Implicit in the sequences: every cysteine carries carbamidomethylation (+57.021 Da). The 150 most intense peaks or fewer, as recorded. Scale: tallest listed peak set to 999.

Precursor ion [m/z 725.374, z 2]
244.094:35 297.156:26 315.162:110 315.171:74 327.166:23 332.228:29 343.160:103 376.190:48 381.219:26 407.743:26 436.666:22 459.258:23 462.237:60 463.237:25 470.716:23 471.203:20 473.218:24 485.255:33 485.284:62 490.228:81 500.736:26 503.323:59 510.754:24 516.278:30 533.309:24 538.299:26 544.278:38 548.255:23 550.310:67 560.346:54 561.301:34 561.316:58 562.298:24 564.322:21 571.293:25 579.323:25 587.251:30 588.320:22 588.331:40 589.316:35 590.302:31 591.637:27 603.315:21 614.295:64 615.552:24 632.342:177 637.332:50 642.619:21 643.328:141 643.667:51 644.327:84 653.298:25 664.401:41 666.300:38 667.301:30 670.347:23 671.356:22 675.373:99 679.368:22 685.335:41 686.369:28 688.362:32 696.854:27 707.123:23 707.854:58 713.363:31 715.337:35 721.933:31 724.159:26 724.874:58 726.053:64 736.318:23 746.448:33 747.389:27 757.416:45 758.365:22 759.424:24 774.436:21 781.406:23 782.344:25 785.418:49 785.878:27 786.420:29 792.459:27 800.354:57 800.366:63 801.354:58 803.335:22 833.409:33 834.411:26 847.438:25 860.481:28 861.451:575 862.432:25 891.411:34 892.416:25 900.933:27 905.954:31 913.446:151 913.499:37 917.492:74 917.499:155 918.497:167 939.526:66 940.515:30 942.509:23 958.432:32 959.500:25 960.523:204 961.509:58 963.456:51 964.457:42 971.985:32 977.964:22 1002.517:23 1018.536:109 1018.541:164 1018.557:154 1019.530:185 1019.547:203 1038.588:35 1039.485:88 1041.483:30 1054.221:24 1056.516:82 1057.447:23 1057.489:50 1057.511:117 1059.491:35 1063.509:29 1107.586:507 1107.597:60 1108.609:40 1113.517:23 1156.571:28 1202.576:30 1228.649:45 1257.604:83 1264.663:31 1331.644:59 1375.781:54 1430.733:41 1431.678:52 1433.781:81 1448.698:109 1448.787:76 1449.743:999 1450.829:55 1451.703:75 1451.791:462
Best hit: GEGVFVWDVEGKK
Probability correct: 99%
Also possible: n/a
Modifications: none; Chemical formula: C67H100N16O20; Matched intensity: 33%; Backbone bonds with an ion: 9 of 12; Protein: ornithine aminotransferase (rocD, A0A3M7L6D7); Protein positions: 35-47; Measured neutral mass: 1448.733 Da; Residues whose order the peaks leave open: V9-E10, G11-K13
Labelled peaks:
332.228 y3 +GKK
560.346 y5 +VE
675.373 y6 +D
861.451 y7 +W
960.523 y8 +V
1107.586 y9 +F
632.342 y11^2 +GV
696.854 y12^2 +E
244.094 b3 +GEG
343.160 b4 +V
490.228 b5 +F
942.509 y8-H2O
688.362 y12-NH3^2
571.293 b6-H2O
643.328 b12-H2O^2
462.237 a5
1449.743 parent
548.255 int. FVWD
463.237 a5+i
Further peaks fit a co-eluting peptide: VFECGVEGVDLPK, 2+, precursor 724.86. Ions: b3 376.190, y7 757.416, y9 913.499, y11 1202.576

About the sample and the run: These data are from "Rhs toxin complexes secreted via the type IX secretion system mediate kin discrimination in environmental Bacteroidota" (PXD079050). Species: Chryseobacterium nematophagum. Recorded for this sample: material: culture supernatant (secreted proteins); time: overnight culture; extract: TCA precipitation. The protein sample was treated with trypsin for digestion. The instrument in this experiment was timsTOF HT.